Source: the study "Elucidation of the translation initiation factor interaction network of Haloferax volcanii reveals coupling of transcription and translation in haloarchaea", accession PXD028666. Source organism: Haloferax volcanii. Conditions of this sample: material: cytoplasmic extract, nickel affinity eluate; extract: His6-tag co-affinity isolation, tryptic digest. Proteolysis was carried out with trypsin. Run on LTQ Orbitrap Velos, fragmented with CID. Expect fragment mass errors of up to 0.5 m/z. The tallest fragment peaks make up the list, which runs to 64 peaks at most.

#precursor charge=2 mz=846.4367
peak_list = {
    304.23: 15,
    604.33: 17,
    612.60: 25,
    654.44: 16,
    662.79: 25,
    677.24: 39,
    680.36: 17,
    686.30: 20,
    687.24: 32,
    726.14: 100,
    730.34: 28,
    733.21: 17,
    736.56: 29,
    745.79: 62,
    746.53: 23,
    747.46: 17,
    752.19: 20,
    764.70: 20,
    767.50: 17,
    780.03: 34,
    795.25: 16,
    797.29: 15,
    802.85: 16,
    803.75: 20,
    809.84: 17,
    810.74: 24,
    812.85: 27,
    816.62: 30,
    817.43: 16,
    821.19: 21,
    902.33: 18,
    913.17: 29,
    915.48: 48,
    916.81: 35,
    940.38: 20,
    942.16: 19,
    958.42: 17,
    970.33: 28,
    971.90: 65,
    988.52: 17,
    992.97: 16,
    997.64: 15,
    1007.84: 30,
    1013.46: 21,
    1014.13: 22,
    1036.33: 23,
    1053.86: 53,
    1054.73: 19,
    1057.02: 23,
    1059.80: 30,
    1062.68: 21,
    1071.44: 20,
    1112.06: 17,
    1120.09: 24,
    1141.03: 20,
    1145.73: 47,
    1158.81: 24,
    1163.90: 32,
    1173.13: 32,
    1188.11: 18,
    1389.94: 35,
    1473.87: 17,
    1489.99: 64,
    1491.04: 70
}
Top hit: ILAVHNEYLSTFTPS
ID confidence: high
Next best: none
Monoisotopic mass: 1690.8566 Da; Error: +1.3 ppm; Share of listed intensity explained: 20%; Protein's organism: Haloferax volcanii; Observed mass: 1690.859 Da; Residues whose order the peaks leave open: I1-H5, N6-E7, Y8-L9, S10-F12, P14-S15
Annotated peaks: b13 M+1 = 1491.04, b13 = 1489.99, b13(2+) = 745.79, b9 = 1053.86, y8 = 915.48, y10 = 1158.81, b9 M+1 = 1054.73, y3 = 304.23